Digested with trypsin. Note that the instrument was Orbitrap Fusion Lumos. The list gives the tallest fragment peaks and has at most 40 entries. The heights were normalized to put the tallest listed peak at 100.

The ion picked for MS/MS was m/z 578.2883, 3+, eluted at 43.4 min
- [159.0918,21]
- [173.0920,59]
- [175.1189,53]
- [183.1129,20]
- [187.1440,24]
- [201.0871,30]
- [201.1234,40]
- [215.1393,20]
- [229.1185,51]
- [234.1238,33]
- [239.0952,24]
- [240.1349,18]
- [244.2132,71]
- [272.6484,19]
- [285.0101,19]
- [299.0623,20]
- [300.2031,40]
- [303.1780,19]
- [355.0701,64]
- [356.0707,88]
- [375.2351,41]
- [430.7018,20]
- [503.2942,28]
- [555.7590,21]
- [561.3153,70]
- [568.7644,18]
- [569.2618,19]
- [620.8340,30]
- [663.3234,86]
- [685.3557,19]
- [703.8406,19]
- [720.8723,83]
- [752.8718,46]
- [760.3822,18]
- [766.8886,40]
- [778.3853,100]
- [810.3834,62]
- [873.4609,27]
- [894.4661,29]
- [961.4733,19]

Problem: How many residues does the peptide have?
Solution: It contains 15 residues.

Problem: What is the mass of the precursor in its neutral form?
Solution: Neutral mass: 1731.843 Da; formula: (m/z − 1.00728) × 3.

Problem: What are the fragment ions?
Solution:
175.1189 y1
303.1780 y3
503.2942 y5
663.3234 y6
873.4609 y8
752.8718 y13²⁺
810.3834 y14²⁺
229.1185 b2
430.7018 b7²⁺
720.8723 y13-CH4SO²⁺
778.3853 y14-CH4SO²⁺
201.1234 a2

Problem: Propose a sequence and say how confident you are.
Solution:
- IDAEM[+15.9949]RQPIC[+57.0215]SIAGR [confident]

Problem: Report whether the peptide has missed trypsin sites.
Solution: The missed-cleavage count is 1, with no cut after R6.